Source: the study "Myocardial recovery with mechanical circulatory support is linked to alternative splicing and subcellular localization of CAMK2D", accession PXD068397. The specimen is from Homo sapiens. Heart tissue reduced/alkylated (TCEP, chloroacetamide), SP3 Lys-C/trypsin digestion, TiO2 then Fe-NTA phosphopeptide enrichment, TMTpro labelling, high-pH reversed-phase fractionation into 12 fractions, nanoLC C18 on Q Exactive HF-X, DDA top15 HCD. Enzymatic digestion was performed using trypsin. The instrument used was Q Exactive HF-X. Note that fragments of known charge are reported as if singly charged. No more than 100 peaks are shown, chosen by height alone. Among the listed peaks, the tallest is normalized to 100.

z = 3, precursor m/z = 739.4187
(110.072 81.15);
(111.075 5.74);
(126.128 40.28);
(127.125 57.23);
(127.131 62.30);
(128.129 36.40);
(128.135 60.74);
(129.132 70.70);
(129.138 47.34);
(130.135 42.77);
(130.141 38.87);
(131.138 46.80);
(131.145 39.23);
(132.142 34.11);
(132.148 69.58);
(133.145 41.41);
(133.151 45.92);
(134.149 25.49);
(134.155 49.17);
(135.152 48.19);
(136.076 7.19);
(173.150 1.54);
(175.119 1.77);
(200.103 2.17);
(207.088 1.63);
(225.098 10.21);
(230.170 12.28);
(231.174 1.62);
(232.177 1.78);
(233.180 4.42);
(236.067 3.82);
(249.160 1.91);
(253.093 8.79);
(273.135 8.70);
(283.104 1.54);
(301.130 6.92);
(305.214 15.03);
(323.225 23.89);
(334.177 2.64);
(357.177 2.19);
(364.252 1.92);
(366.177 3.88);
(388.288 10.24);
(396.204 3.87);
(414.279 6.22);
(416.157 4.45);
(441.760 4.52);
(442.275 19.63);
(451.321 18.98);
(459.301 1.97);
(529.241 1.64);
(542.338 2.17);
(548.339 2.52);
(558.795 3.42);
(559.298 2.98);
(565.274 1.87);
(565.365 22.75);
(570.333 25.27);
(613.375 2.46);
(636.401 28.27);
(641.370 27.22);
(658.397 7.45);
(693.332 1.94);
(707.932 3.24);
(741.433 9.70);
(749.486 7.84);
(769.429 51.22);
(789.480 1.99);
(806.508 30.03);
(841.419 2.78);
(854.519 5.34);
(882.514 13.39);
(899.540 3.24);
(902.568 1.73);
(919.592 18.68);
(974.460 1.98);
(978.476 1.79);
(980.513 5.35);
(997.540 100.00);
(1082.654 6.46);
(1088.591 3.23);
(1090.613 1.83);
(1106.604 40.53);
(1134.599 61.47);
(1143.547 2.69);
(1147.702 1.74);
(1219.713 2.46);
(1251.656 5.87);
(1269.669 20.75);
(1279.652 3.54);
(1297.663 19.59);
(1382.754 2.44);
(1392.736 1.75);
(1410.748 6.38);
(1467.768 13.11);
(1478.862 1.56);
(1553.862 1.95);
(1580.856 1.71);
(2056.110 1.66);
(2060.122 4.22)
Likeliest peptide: (+304.21)-HQAQIDHYLGLANK(+304.21)
Match confidence: secure
Mods: a TMTpro tag on the N-terminus and a TMTpro tag on K14 | Formula: C87[13C]14H160N24[15N]4O27 | Mass error: -0.7 ppm | Bond coverage: 13 of 13 | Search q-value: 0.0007 | Protein's organism: Homo sapiens | Precursor neutral mass: 2215.234 Da | Residues whose order the peaks leave open: none
Fragment ions:
ion	m/z
y1	451.321
y2	565.365
y3	636.401
y4	749.486
y5	806.508
y6	919.592
y7	1082.654
y8	1219.713
b1	442.275
b2	570.333
b3	641.370
b4	769.429
b5	882.514
b5^2	441.760
b6	997.540
b7	1134.599
b8	1297.663
b9	1410.748
b10	1467.768
b11	1580.856
y2-NH3	548.339
y5-NH3	789.480
y6-NH3	902.568
b6-NH3	980.513
b7-H2O^2	558.795
b8-H2O	1279.652
b9-H2O	1392.736
a1	414.279
a2	542.338
a3	613.375
a4	741.433
a5	854.519
a7	1106.604
a8	1269.669
a9	1382.754
int QA	200.103
int DH-CO	225.098
int DH	253.093
int HY-CO	273.135
int HY	301.130
int YLG	334.177
int QID	357.177
int IDH	366.177
int DHY	416.157
int IDHY	529.241
immonium H	110.072
immonium Y	136.076
cleaved tag	305.214
reporter	126.128
reporter	127.125
reporter	127.131
reporter	128.129
reporter	128.135
reporter	129.132
reporter	129.138
reporter	130.135
reporter	130.141
reporter	131.138
reporter	131.145
reporter	132.142
reporter	132.148
reporter	133.145
reporter	133.151
reporter	134.149
reporter	134.155
reporter	135.152
immonium H 13C	111.075
b7-H2O^2 13C	559.298